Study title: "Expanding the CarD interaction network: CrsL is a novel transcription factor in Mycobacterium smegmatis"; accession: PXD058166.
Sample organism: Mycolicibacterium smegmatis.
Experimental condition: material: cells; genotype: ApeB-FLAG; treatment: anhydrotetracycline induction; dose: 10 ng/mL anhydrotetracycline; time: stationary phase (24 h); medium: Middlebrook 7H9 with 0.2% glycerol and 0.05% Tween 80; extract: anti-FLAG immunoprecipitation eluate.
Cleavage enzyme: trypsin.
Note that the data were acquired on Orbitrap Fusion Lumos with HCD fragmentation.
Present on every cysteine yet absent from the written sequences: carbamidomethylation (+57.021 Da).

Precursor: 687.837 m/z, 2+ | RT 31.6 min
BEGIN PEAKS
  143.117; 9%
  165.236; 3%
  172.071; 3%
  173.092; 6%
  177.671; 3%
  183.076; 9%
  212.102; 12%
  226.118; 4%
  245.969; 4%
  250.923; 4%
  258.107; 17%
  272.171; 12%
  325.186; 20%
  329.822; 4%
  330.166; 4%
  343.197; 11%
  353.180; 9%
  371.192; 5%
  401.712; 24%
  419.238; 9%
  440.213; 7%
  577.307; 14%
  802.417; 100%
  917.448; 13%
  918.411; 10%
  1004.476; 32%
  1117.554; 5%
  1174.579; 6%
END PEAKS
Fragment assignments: 272.171 (y(2) +PR), 419.238 (y(3) +F), 577.307 (y(5) +GT), 802.417 (y(7) +PQ), 401.712 (y(7)++), 917.448 (y(8) +D), 1004.476 (y(9) +S), 1117.554 (y(10) +L), 1174.579 (y(11) +G), 258.107 (b(3) +EAG), 371.192 (b(4) +L), 183.076 (b(2)-H2O), 353.180 (b(4)-H2O), 440.213 (b(5)-H2O), 173.092 (a(2)), 343.197 (a(4)), 226.118 (int(PQ))
Peptide candidates: {"EAGLSDPQGTFPR": "secure"}
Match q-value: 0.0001 | Protein: Xanthine/uracil/vitamin C permease (MSMEI_0549, I7F607) | Neutral mass: 1373.659 Da | Order not shown by the fragments: E1-A2, P7-Q8, G9-T10, P12-R13